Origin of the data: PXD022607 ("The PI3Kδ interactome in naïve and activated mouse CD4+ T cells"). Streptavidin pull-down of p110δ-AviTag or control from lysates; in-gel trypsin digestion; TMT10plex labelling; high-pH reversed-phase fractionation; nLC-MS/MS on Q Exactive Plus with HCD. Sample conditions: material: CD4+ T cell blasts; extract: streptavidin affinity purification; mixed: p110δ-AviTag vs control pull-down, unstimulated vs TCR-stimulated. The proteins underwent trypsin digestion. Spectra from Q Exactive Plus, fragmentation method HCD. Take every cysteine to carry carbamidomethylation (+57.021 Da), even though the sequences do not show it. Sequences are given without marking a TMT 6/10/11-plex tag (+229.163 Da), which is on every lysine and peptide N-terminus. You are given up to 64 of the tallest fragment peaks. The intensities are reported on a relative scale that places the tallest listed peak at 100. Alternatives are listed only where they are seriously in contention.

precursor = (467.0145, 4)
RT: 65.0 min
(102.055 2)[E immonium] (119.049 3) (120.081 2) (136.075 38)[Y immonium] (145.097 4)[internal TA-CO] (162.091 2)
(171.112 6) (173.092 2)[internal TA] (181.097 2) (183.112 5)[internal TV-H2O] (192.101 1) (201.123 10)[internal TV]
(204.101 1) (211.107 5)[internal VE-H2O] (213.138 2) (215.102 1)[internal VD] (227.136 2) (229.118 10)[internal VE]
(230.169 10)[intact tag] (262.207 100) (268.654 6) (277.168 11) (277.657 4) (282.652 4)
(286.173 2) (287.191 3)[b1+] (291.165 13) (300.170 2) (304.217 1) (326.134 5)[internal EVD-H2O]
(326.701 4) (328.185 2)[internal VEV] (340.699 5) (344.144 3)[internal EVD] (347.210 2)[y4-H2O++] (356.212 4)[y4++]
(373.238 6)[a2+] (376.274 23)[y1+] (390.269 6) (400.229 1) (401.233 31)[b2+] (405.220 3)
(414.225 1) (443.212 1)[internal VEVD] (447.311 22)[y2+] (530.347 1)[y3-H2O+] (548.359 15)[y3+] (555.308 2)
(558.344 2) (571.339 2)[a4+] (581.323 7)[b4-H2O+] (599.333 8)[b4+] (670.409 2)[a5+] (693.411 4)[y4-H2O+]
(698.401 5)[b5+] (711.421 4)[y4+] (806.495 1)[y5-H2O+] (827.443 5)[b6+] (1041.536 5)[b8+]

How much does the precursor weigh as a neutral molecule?
1864.029 Da, where the mass equals 4 times (m/z − 1.00728).

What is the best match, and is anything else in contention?
GNPTVEVDLYTAK (prob. 99%)

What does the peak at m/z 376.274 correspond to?
m/z 376.274 = y1+; the last residue (K), charge 1+.

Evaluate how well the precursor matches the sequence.
The error is -3.1 ppm, given a calculated m/z of 467.0160.

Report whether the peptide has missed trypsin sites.
Missed cleavages: none.